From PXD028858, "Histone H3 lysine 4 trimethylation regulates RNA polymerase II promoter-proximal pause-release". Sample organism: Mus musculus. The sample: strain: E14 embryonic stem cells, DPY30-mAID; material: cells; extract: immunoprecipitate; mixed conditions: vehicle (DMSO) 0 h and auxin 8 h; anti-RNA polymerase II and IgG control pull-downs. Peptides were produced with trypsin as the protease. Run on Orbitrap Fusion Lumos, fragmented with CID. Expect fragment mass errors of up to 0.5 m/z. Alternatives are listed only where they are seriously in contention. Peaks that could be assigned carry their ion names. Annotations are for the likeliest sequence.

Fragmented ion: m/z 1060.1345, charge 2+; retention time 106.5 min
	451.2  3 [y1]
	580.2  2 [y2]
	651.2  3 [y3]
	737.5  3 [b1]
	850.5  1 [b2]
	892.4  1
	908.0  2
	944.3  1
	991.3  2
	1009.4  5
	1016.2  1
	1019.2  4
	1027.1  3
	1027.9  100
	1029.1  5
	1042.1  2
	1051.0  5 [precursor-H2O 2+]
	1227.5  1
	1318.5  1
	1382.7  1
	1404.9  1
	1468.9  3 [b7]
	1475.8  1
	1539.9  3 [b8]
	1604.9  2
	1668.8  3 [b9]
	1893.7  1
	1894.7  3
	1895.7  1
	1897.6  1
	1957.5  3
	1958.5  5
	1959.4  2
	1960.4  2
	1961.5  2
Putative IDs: {"[TMTpro]-K[TMTpro]LTM[Oxidation]EQIAEK[TMTpro]": "probable, 90%"}
Explained intensity: 14%
Bond coverage: 5 of 9
Organism: Mus musculus
Precursor neutral mass: 2118.254 Da